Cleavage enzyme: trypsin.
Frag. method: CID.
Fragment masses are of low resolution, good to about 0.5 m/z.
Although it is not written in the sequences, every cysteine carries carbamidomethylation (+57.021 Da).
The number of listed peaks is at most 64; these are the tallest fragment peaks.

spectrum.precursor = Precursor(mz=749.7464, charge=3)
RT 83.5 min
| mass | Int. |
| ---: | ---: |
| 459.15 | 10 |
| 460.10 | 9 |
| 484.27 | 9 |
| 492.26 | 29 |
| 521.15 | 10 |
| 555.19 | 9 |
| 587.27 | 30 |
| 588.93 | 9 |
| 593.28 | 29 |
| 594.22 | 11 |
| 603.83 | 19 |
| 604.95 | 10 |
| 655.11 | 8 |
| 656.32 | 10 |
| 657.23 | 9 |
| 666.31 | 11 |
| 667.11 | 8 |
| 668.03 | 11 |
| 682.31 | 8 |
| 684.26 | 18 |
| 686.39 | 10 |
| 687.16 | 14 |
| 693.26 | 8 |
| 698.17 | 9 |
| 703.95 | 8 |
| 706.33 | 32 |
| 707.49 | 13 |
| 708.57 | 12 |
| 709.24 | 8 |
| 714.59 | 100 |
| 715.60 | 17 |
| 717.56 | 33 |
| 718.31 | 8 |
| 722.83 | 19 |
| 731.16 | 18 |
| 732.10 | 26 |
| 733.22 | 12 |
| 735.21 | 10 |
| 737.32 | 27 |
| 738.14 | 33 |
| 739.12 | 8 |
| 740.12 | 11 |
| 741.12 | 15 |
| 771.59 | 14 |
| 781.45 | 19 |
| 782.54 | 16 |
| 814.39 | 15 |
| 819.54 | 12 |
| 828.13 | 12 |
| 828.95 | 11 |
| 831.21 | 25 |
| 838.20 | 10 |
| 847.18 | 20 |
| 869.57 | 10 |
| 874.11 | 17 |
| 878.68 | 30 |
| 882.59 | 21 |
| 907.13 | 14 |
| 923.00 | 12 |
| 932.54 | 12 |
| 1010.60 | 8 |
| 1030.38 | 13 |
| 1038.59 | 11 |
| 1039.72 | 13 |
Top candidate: AVTLVAEPFTVENGLLTPTFK [probable]
Molecular formula: C105H167N23O31; Precursor error: -1.1 ppm; Share of listed intensity explained: 38%; Bond coverage: 9 of 20
Fragment matches: 484.27 [b5], 492.26 [y4], 593.28 [y5], 594.22 [y5 isotope], 666.31 [b7-H2O], 684.26 [b7], 686.39 [b13++], 706.33 [y6], 707.49 [y6 isotope], 714.59 [b14++], 771.59 [b15++], 781.45 [b8], 819.54 [y7], 828.13 [b16++], 847.18 [y15++], 878.68 [b17++], 882.59 [y16++]